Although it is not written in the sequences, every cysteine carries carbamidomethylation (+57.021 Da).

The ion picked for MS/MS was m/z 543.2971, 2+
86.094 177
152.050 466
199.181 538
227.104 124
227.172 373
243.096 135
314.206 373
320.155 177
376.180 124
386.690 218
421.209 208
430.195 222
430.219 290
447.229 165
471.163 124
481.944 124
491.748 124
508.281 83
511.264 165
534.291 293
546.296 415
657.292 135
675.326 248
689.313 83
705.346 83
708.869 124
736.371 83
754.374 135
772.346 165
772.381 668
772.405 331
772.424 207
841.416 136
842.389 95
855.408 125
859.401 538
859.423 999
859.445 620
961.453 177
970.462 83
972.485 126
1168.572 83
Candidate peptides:
1. LLSPEVANDK (99%)
PTMs: none | Molecular formula: C47H80N12O17 | Mass error: +3.0 ppm | Share of listed intensity explained: 55% | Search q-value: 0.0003 | Protein match: Spermidine/putrescine-binding periplasmic protein (potD, P0AFK9) | Protein's organism: Escherichia coli | Measured neutral mass: 1084.580 Da | Stretches of unproven order: V6-A7, N8-K10
Annotated peaks:
86.094 177 Imm-L/I
152.050 466 none
199.181 538 a2
227.104 124 none
227.172 373 b2
243.096 135 none
314.206 373 b3
320.155 177 none
376.180 124 y3
386.690 218 y7++
421.209 208 y8-H2O++
430.195 222 y4-NH3
430.219 290 y8++
447.229 165 none
471.163 124 none
481.944 124 none
491.748 124 none
508.281 83 none
511.264 165 none
534.291 293 prec-H2O++
546.296 415 y5
657.292 135 none
675.326 248 y6
689.313 83 none
705.346 83 none
708.869 124 none
736.371 83 none
754.374 135 y7-H2O
772.346 165 none
772.381 668 y7
772.405 331 none
772.424 207 none
841.416 136 y8-H2O
842.389 95 y8-NH3
855.408 125 none
859.401 538 none
859.423 999 y8
859.445 620 none
961.453 177 none
970.462 83 none
972.485 126 y9
1168.572 83 none

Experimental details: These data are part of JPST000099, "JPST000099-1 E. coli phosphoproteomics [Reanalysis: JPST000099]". The sample is from Escherichia coli. The sample: extract: phosphopeptide enrichment. The peptides result from digestion with trypsin. These spectra were measured on TripleTOF 5600.